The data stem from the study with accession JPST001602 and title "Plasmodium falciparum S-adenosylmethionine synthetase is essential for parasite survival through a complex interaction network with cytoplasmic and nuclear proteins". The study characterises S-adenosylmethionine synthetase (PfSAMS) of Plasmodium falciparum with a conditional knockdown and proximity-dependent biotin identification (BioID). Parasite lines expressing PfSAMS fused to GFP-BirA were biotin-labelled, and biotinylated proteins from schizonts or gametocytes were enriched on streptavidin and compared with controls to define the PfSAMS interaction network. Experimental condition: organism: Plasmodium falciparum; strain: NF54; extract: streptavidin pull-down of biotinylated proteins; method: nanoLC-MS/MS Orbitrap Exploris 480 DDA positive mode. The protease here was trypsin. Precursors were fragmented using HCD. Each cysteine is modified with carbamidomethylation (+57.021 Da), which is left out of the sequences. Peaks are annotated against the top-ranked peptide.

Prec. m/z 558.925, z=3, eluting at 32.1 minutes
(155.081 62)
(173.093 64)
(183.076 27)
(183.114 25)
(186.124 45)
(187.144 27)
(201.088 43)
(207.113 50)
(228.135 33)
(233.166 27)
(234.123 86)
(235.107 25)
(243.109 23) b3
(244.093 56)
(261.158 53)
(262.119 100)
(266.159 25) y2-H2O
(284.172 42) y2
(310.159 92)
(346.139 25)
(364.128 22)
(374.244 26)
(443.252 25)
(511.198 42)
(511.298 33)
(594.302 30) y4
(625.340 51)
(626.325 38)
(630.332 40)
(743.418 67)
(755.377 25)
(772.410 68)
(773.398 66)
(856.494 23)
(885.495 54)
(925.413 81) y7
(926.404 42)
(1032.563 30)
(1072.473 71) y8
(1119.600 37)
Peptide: GANFNVFSEDFYHK
Confidence: 90%
Lower-ranked matches: none
Calculated mass: 1673.7474 Da
Bonds covered: 5 of 13
Precursor neutral mass: 1673.753 Da
Probable co-eluting peptide: EALNESFLFNHLNK (3+, m/z 559.29): 201.088 [b2]; 261.158 [y2]; 511.298 [y4]; 625.340 [y5]; 772.410 [y6]; 885.495 [y7]; 1032.563 [y8]; 1119.600 [y9]